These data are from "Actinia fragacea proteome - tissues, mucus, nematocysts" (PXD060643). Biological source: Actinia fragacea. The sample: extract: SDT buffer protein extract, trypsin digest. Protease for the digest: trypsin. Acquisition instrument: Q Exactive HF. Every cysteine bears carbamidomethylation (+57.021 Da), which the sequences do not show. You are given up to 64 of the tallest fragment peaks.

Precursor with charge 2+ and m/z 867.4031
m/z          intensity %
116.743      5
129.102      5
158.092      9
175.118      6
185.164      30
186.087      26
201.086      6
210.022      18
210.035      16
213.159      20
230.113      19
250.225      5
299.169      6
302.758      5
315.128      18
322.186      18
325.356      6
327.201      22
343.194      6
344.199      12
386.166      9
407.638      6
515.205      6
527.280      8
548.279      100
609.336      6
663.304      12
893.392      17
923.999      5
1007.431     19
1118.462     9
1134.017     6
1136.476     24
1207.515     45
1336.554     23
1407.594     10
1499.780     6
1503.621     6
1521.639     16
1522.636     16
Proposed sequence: LVNAEAENTEDPEFR, 99%
Modifications: none; Chemical formula: C73H112N20O29; Intensity explained: 77%; Bond coverage: 11 of 14; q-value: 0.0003; Source protein: Vinculin (LOC116293823, A0A6P8HPZ5)
Marked peaks: y(1) (175.118); y(2) (322.186); y(4) (548.279); y(5) (663.304); y(7) (893.392); y(8) (1007.431); y(9) (1136.476); y(10) (1207.515); y(11) (1336.554); y(12) (1407.594); y(13) (1521.639); b(2) (213.159); b(3) (327.201); b(5) (527.280); y(1)-NH3 (158.092); y(9)-H2O (1118.462); y(13)-H2O (1503.621); a(2) (185.164); internal-NA (186.087); internal-AE (201.086); internal-NAE (315.128); internal-NAEA (386.166); y(13) 13C (1522.636)